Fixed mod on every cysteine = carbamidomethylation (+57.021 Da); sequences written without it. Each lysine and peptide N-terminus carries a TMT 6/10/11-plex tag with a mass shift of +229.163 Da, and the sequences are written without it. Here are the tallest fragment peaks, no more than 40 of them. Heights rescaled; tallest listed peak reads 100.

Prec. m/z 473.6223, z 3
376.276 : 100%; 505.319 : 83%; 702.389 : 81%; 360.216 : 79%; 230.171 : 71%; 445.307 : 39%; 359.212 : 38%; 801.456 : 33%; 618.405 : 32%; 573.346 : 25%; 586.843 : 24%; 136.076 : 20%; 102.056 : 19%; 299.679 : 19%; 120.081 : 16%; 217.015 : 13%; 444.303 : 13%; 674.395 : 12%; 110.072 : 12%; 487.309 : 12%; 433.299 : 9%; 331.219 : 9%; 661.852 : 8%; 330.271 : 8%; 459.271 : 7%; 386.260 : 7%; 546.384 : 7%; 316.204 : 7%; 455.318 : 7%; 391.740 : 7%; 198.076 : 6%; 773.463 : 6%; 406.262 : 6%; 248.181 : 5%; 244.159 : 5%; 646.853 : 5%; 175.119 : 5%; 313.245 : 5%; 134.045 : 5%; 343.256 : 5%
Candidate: TIEEVIEK
Certainty: strong
Runners-up: TLEEVLEK, very weak
Mods: only the fixed ones
Chemical formula: C58[13C]8H113N11[15N]2O20
Calculated mass: 1417.8434 Da
Backbone bonds with an ion: 7 of 7
Measured neutral mass: 1417.845 Da
Order not fixed by the main ion series: none
Marked peaks, assuming the first: 376.276 (y1); 505.319 (y2); 702.389 (b4); 230.171 (tag ion); 801.456 (b5); 618.405 (y3); 573.346 (b3); 102.056 (immonium E); 444.303 (b2); 674.395 (a4); 487.309 (y2-18); 331.219 (b1); 773.463 (a5); 244.159 (y2-18^2)

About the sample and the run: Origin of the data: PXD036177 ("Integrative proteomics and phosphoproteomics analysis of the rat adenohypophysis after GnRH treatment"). The analysed material came from Rattus norvegicus. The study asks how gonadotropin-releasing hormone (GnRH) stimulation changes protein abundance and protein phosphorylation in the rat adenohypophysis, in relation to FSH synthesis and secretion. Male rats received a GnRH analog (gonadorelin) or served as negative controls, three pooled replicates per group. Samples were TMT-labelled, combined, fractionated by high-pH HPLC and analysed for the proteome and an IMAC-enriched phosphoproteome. Sample conditions: material: adenohypophysis; multiplexed conditions: negative control and GnRH (gonadorelin) treated. Protease for the digest: trypsin. Fragmentation: HCD; instrument: Q Exactive HF.